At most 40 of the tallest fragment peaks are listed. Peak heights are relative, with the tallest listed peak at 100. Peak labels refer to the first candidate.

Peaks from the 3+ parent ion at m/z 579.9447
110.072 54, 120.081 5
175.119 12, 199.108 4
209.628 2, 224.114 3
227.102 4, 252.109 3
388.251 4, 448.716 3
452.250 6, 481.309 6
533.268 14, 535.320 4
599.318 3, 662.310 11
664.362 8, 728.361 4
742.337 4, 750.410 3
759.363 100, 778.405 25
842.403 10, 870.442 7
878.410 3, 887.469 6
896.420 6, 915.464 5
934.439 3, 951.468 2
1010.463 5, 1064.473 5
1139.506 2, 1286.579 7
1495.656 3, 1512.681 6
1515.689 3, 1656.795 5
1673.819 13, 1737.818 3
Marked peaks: 759.363 -> y6; 110.072 -> Imm-H; 778.405 -> b4-CH4SO; 533.268 -> y4; 175.119 -> y1; 662.310 -> y5; 842.403 -> b4; 664.362 -> b3-CH4SO; 1286.579 -> y10; 896.420 -> y7; 452.250 -> b1; 915.464 -> b5-CH4SO; 120.081 -> Imm-F; 1010.463 -> y8; 199.108 -> PE-CO internal; 728.361 -> b3; 742.337 -> y6-NH3; 227.102 -> PE internal; 535.320 -> b2-CH4SO; 599.318 -> b2; 1737.818 -> p; 224.114 -> NH-CO internal; 448.716 -> y7++; 252.109 -> NH internal; 878.410 -> y7-H2O; 1139.506 -> y9
Candidates, best first:
- [TMTpro]-M[Oxidation]FQ[Deamidated]NHPETQER - very strong
Modified residues: a TMTpro tag on the N-terminus, oxidation on M1 and deamidation on Q3
Monoisotopic mass: 1736.8113 Da
Precursor error: +0.6 ppm
Bonds covered: 8 of 10
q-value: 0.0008
Source protein: Myoglobin (MB, A0A9F2N9H4)
Residues: 33-43
Taxon: Python bivittatus
Observed mass: 1736.812 Da
Residues whose order the peaks leave open: T8-E10

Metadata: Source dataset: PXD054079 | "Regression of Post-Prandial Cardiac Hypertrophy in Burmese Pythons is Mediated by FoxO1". The sample was prepared from Python bivittatus. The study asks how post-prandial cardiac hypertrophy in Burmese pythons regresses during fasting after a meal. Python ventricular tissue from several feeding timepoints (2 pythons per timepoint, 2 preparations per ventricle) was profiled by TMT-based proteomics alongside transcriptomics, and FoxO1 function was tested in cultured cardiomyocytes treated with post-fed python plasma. The proteins underwent trypsin digestion. The data come from Q Exactive HF-X. Fragment m/z values are singly charged equivalents where a charge could be assigned, and as recorded otherwise.